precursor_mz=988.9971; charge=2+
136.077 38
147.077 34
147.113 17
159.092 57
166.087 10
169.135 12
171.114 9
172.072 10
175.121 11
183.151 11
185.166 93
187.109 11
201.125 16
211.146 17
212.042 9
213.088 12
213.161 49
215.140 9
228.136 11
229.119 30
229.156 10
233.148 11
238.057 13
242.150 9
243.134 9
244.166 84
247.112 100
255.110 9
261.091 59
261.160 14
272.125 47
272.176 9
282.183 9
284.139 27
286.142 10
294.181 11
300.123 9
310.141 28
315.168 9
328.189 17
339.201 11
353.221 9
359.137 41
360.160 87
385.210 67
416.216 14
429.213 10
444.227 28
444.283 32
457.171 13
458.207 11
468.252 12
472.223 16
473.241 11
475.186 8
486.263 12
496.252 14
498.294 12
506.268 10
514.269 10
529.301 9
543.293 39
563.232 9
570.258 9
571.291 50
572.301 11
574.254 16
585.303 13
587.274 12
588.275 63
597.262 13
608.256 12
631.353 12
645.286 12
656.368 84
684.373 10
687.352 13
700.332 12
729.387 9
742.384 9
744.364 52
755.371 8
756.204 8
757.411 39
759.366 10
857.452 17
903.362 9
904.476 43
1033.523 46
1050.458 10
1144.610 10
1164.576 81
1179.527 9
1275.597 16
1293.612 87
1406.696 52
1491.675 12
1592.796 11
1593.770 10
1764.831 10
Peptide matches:
- VIGDWIEMEFTPDSLPK (0.99)
Mods: none
Matched intensity: 52%
Cleavages seen: 12 of 16
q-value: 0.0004
Protein: Uncharacterized protein (NEMVEDRAFT_v1g245614, A7SJ78)
Species: Nematostella vectensis
Precursor neutral mass: 1975.980 Da
Order not fixed by the main ion series: V1-I2, G3-D4, P12-D13, S14-L15
Matched peaks: 147.113 y1, 159.092 imm(W), 171.114 internal-IG, 183.151 internal-LP-CO, 185.166 a2, 201.125 internal-SL, 211.146 internal-LP, 213.088 internal-PD, 213.161 b2, 215.140 internal-IE-CO, 243.134 internal-IE, 244.166 y2, 261.091 internal-EM, 286.142 internal-IGD, 300.123 internal-PDS, 359.137 internal-GDW, 385.210 b4, 429.213 internal-WIE, 444.227 y8-NH3++, 444.283 y4, 472.223 internal-IGDW, 543.293 a5, 571.291 b5, 656.368 y6, 684.373 b6, 757.411 y7, 904.476 y8, 1033.523 y9, 1164.576 y10, 1275.597 y11-H2O, 1293.612 y11, 1406.696 y12, 1592.796 y13, 1764.831 y15

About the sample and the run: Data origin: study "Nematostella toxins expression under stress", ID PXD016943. The material is from Nematostella vectensis. The sample: material: whole polyps (3 females pooled); strain: North Carolina population; treatment: control (20 °C, normal conditions). Proteins were digested with trypsin. Instrument and fragmentation method: Q Exactive, HCD.